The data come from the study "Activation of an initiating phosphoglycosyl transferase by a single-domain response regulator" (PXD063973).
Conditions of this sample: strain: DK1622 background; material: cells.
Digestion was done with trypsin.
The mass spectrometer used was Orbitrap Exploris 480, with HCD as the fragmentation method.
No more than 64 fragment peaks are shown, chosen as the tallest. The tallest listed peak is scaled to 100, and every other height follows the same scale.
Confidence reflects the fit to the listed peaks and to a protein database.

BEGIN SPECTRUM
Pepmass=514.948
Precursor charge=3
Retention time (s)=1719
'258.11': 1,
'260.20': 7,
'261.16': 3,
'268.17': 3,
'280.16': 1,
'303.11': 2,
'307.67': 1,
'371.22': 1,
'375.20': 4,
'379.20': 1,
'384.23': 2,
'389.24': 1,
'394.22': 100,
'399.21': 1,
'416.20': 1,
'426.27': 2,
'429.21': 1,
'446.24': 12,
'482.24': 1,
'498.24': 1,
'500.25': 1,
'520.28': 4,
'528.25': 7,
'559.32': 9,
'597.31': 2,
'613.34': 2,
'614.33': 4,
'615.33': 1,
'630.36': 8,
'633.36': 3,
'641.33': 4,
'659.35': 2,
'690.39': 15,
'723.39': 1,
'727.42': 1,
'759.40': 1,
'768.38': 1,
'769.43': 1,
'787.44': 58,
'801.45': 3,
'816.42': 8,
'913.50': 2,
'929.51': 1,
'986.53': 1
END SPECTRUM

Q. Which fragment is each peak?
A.
ion	m/z
y2 +NK	261.16
y3 +N	375.20
y4 +A	446.24
y5 +L	559.32
y5^2+	280.16
y6 +A	630.36
y7 +E	759.40
y8 +G	816.42
y9 +L	929.51
y10 +G	986.53
b4	426.27
b6 +MG	614.33
b7 +L	727.42
y4-NH3	429.21
y6-NH3	613.34
b6-NH3	597.31
GEA internal	258.11
NMG internal	303.11
NMGL internal	416.20

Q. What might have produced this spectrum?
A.
- IVVNMGLGEALANNK (very strong)
Probable second peptide in the scan: EIPGLMELK, charge 2, m/z 515.29; its peaks: y2 260.20, y3 389.24, y4 520.28, y5 633.36, b6 641.33, y6 690.39, y7 787.44